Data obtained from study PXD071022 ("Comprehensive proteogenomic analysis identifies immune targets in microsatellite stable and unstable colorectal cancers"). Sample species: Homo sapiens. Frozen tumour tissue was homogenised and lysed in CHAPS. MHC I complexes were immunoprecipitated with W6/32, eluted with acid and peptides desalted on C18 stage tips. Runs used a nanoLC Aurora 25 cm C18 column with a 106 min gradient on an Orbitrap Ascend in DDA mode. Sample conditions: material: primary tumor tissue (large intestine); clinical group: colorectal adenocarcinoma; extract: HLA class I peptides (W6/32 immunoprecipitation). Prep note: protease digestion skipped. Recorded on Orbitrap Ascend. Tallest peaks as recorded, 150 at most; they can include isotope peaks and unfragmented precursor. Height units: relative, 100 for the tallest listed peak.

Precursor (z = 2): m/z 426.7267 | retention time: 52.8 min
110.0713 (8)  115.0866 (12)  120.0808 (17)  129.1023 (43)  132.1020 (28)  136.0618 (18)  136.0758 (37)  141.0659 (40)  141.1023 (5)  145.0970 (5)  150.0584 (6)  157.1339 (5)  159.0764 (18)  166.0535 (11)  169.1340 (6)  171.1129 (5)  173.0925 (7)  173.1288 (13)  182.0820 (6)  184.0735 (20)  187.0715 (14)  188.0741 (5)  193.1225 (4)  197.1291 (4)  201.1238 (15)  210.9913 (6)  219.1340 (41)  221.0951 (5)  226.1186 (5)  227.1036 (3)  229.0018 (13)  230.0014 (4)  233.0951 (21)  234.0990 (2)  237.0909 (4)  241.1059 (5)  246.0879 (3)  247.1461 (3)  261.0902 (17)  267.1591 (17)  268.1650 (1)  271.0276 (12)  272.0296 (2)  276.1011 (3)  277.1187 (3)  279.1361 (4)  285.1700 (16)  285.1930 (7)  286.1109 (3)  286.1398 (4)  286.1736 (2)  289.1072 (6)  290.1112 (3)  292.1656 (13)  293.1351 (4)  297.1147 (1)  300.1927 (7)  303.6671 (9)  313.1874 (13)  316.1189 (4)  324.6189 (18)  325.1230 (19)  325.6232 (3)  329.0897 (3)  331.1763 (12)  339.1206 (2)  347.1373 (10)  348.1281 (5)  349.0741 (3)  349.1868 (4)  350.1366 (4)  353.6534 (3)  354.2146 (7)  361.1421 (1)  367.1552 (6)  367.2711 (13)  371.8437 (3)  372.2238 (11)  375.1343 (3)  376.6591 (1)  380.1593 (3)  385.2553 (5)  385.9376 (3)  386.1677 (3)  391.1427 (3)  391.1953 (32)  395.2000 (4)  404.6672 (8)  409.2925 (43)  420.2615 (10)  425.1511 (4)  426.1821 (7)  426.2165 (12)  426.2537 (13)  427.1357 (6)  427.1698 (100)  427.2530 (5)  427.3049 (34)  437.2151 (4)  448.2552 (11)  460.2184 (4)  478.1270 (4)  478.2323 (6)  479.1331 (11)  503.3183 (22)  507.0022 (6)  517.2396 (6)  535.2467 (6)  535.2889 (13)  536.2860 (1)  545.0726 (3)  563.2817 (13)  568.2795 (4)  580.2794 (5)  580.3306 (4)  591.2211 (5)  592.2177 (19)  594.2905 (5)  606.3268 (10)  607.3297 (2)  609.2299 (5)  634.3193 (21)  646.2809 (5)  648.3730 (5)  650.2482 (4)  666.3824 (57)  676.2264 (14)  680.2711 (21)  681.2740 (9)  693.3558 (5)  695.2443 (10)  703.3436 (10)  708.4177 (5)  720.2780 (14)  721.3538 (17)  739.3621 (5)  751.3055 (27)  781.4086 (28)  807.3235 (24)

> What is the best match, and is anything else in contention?
1. ADYKGVSL	0.99

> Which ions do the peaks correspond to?
132.10 -> y(1), 136.08 -> Imm-Y, 159.08 -> a(2), 187.07 -> b(2), 201.12 -> y(2)-H2O, 219.13 -> y(2), 285.19 -> internal KGV, 300.19 -> y(3)-H2O, 349.19 -> internal YKG, 350.14 -> b(3), 372.22 -> internal KGVS, 448.26 -> internal YKGV, 460.22 -> b(4)-H2O, 478.23 -> b(4), 503.32 -> y(5), 517.24 -> b(5)-H2O, 535.25 -> b(5), 606.33 -> a(6), 607.33 -> a(6) iso1, 634.32 -> b(6), 648.37 -> y(6)-H2O, 666.38 -> y(6), 693.36 -> a(7), 703.34 -> b(7)-H2O, 721.35 -> b(7), 781.41 -> y(7)

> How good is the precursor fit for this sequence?
That is an error of 0.0 ppm, since the calculated m/z is 426.7267.

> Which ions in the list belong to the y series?
y1, y2, y5, y6 and y7.

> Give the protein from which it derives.
Alpha-tocopherol transfer protein-like (TTPAL, Q9BTX7), residues 187 to 194.